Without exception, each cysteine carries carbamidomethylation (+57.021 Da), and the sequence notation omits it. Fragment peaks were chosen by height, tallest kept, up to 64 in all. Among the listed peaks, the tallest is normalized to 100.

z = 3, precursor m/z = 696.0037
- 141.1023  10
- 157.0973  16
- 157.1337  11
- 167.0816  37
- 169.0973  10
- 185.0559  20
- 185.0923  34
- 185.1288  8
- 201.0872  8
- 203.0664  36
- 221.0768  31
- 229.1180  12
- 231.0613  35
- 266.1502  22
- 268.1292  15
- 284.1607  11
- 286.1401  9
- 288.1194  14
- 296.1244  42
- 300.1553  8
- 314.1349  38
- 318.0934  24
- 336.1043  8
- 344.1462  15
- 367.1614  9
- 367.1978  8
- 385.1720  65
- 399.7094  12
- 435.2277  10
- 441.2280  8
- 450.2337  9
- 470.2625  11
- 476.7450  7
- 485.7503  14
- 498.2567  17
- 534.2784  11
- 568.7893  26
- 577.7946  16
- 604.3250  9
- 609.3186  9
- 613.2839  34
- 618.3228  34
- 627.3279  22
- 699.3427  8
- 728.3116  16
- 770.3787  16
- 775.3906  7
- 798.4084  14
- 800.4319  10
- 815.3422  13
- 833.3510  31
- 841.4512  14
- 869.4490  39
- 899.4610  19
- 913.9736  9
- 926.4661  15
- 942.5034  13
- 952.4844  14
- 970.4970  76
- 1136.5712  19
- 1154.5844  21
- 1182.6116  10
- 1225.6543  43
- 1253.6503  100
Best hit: APETRSQVTPSVPSEALDDS
Assignment confidence: 0.90
PTMs: none
Molecular formula: C86H140N24O36
Monoisotopic mass: 2084.9862 Da
Error: +1.5 ppm
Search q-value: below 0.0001
Measured neutral mass: 2084.989 Da
Assigned peaks:
221.0768 y2 +DS
336.1043 y3 +D
833.3510 y8
169.0973 b2 +AP
770.3787 b7
869.4490 b8 +V
435.2277 b8(2+)
970.4970 b9 +T
485.7503 b9(2+)
534.2784 b10(2+) +P
1154.5844 b11 +S
577.7946 b11(2+)
1253.6503 b12 +V
627.3279 b12(2+)
203.0664 y2-18
318.0934 y3-18
815.3422 y8-18
952.4844 b9-18
476.7450 b9-18(2+)
1136.5712 b11-18
568.7893 b11-18(2+)
618.3228 b12-18(2+)
141.1023 a2
841.4512 a8
942.5034 a9
1225.6543 a12
157.0973 internal-PS-28
157.1337 internal-AL-28
167.0816 internal-PS-18
185.0923 internal-PS
185.1288 internal-AL
201.0872 internal-EA
229.1180 internal-LD
231.0613 internal-DD
266.1502 internal-PSV-18
268.1292 internal-TPS-18
284.1607 internal-PSV
286.1401 internal-TPS
288.1194 internal-SEA
296.1244 internal-PSE-18
300.1553 internal-ALD
314.1349 internal-PSE
344.1462 internal-LDD
385.1720 internal-PSEA
498.2567 internal-PSEAL
613.2839 internal-PSEALD
699.3427 internal-PETRSQ

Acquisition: No protease digestion was performed before the peptides were measured. Data acquired on Q Exactive.